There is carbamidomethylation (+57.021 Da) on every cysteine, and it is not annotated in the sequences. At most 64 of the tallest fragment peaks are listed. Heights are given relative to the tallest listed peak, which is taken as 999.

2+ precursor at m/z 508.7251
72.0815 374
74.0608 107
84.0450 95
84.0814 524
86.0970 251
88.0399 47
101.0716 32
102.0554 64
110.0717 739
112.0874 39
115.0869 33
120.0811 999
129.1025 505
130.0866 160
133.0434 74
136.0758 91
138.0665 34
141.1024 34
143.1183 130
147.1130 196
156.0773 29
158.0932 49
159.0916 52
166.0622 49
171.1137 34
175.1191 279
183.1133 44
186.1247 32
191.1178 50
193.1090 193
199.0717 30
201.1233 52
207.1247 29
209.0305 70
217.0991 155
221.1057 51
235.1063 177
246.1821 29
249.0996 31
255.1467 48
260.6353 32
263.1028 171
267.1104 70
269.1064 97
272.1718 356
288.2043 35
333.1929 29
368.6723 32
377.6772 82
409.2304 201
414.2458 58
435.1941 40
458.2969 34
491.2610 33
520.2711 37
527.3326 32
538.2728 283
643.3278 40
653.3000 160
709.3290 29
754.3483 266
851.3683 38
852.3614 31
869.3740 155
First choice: FDTDEHPR
Certainty: 99%
Share of listed intensity explained: 55%; Cleavages seen: 7 of 7; From protein: Acetyl-CoA C-acetyltransferase (M513_10372, A0A085NEL3); Position in protein: 217-224; Measured neutral mass: 1015.436 Da; Stretches of unproven order: none
Fragment matches: 74.0608 = immonium T, 84.0450 = immonium E-H2O, 88.0399 = immonium D, 102.0554 = immonium E, 110.0717 = immonium H, 112.0874 = immonium R-NH3, 120.0811 = immonium F, 158.0932 = y(1)-NH3, 175.1191 = y(1), 235.1063 = a(2), 249.0996 = int(EH-H2O), 255.1467 = y(2)-NH3, 260.6353 = y(4)-H2O²⁺, 263.1028 = b(2), 267.1104 = int(EH), 272.1718 = y(2), 368.6723 = y(6)-H2O²⁺, 377.6772 = y(6)²⁺, 409.2304 = y(3), 435.1941 = y(7)²⁺, 538.2728 = y(4), 653.3000 = y(5), 754.3483 = y(6), 851.3683 = y(7)-H2O, 869.3740 = y(7)

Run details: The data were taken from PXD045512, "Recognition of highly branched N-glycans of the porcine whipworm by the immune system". Biological source: Trichuris suis. Protease for the digest: trypsin. Recorded on Q Exactive.